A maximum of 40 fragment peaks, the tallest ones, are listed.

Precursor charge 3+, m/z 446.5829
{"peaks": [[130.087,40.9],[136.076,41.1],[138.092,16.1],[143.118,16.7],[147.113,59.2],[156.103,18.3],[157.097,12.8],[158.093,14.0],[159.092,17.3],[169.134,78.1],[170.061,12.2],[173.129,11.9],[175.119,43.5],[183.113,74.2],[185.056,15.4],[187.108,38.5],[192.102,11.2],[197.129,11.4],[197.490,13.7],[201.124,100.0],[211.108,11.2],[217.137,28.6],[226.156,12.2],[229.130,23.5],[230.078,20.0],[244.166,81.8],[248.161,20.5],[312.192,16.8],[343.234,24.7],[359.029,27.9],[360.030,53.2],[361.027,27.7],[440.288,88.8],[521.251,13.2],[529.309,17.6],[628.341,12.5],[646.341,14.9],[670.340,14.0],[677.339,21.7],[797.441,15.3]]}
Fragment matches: y1 +K at 147.113 | y3 +PV at 343.234 | y4 +P at 440.288 | y7 +EEV at 797.441 | b6 at 670.340 | y1-NH3 at 130.087 | b2-H2O at 211.108 | a2 at 201.124
Peptide: EVPSKEEVPPVK (fairly confident)
Formula: C60H100N14O20
Calculated mass: 1336.7238 Da
Precursor mass error: +2.3 ppm
Matched intensity: 30%
Bond coverage: 5 of 11
Observed mass: 1336.727 Da
Stretches of unproven order: E1-K5, E7-V8, P10-V11

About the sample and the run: Sampled organism(s): Equus caballus. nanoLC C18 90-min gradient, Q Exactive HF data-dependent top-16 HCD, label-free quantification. The sample: material: dental pulp of cheek tooth; extract: guanidine hydrochloride extract. The digestion used trypsin. Analysis was carried out on Q Exactive HF.